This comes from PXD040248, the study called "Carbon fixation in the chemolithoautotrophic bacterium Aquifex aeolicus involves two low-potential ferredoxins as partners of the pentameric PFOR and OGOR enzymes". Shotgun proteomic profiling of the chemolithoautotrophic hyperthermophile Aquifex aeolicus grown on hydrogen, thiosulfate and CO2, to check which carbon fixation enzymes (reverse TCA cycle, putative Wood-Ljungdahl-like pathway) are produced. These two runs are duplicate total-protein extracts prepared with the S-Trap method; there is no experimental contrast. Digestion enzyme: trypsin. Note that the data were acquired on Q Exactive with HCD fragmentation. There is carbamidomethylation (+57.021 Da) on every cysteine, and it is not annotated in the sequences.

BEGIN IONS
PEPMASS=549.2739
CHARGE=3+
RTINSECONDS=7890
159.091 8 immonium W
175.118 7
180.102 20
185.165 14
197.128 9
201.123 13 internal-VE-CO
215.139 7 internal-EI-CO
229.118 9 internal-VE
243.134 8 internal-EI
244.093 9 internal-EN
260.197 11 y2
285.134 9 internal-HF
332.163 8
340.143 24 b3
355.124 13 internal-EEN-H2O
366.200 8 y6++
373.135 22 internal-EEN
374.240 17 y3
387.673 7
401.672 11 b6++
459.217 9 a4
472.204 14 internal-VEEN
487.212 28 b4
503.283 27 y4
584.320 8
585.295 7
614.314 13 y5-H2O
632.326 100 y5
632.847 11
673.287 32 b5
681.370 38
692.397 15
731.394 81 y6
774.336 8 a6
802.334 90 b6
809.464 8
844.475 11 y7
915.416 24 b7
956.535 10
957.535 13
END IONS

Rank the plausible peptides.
{"MAHFWEIVEENIK": "high"}
Probably co-isolated: IM[Oxidation]ALELFKPFVYR/3 at m/z 548.31, with 175.12 y1, 332.16 b3, 584.32 y4, 681.37 y5, 809.46 y6, 956.54 y7